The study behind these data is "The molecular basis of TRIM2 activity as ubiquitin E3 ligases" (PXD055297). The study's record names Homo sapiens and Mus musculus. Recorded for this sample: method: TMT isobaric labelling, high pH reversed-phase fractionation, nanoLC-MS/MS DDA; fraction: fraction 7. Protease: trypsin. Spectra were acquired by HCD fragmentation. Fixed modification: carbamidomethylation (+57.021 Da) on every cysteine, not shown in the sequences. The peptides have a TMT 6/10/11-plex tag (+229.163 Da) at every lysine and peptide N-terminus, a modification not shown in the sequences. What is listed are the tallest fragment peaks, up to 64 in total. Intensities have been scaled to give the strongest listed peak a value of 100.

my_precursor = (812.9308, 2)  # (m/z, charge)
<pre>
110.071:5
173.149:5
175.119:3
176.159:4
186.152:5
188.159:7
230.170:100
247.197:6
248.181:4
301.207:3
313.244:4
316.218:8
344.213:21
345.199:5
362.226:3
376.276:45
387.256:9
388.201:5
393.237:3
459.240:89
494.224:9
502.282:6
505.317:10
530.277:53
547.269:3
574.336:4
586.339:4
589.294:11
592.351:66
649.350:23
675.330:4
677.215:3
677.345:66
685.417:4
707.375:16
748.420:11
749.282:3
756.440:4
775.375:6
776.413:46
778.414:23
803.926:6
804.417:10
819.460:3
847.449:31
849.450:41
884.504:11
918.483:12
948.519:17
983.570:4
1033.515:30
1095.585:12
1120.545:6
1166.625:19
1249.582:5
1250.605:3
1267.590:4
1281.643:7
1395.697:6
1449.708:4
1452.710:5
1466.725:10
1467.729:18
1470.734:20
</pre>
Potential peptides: {"NDAFVAADSEK": 0.99}
Precursor mass error: -2.4 ppm | Cleavages seen: 10 of 10 | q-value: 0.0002 | From protein: Telomere-associated protein RIF1 (Rif1, Q6PR54) | Location: 1881-1891 | Observed mass: 1623.847 Da | Order taken from the database: none
Peak identities:
<pre>
110.071:5 ?
173.149:5 ?
175.119:3 ?
176.159:4 ?
186.152:5 ?
188.159:7 ?
230.170:100 whole tag
247.197:6 ?
248.181:4 ?
301.207:3 ?
313.244:4 ?
316.218:8 a1
344.213:21 b1
345.199:5 ?
362.226:3 ?
376.276:45 y1
387.256:9 ?
388.201:5 ?
393.237:3 ?
459.240:89 b2
494.224:9 ?
502.282:6 a3
505.317:10 y2
530.277:53 b3
547.269:3 ?
574.336:4 y3-H2O
586.339:4 ?
589.294:11 ?
592.351:66 y3
649.350:23 a4
675.330:4 ?
677.215:3 ?
677.345:66 b4
685.417:4 ?
707.375:16 y4
748.420:11 a5
749.282:3 ?
756.440:4 ?
775.375:6 ?
776.413:46 b5
778.414:23 y5
803.926:6 prec-H2O 2+
804.417:10 prec-NH3 2+
819.460:3 a6
847.449:31 b6
849.450:41 y6
884.504:11 ?
918.483:12 b7
948.519:17 y7
983.570:4 ?
1033.515:30 b8
1095.585:12 y8
1120.545:6 b9
1166.625:19 y9
1249.582:5 b10
1250.605:3 ?
1267.590:4 ?
1281.643:7 y10
1395.697:6 ?
1449.708:4 ?
1452.710:5 ?
1466.725:10 ?
1467.729:18 ?
1470.734:20 ?
</pre>